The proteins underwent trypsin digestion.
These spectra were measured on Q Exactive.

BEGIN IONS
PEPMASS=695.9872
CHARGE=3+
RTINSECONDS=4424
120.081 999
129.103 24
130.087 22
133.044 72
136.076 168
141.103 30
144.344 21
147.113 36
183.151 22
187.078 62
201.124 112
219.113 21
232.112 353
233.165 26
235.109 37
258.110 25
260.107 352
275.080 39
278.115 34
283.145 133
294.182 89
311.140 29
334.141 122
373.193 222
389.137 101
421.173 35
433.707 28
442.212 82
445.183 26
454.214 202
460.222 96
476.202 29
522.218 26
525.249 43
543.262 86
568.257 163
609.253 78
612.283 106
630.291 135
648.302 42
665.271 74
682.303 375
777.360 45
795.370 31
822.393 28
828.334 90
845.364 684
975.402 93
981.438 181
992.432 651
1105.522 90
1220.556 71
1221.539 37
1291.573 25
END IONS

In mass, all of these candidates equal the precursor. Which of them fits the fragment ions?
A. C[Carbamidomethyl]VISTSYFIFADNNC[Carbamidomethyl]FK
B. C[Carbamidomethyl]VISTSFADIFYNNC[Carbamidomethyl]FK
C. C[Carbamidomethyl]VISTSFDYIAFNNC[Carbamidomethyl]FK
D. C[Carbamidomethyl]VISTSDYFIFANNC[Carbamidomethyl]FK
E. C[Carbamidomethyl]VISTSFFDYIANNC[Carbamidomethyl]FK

Answer B: C[Carbamidomethyl]VISTSFADIFYNNC[Carbamidomethyl]FK. Per candidate, the matched b and y ions number 9 for A, 16 for B, 11 for C, 9 for D and 12 for E.

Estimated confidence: 0.99
What each peak is: 120.081 is F immonium | 845.364 is y6 | 992.432 is y7 | 682.303 is y5 | 232.112 is a2 | 260.107 is b2 | 373.193 is b3 | 454.214 is y3 | 981.438 is b9 | 136.076 is Y immonium | 568.257 is y4 | 630.291 is b6-H2O | 283.145 is FY-CO internal | 334.141 is FAD internal | 201.124 is IS internal | 460.222 is b4 | 975.402 is y7-NH3 | 828.334 is y6-NH3 | 1105.522 is y8 | 294.182 is y2 | 543.262 is b5-H2O | 442.212 is b4-H2O | 665.271 is y5-NH3 | 133.044 is a1 | 1220.556 is y9 | 777.360 is b7-H2O | 648.302 is b6 | 275.080 is NC[Carbamidomethyl] internal | 235.109 is SF internal | 147.113 is y1 | 421.173 is SFAD internal | 278.115 is YN internal | 795.370 is b7 | 311.140 is FY internal | 1291.573 is y10 | 129.103 is y1-H2O | 130.087 is y1-NH3 | 219.113 is FA internal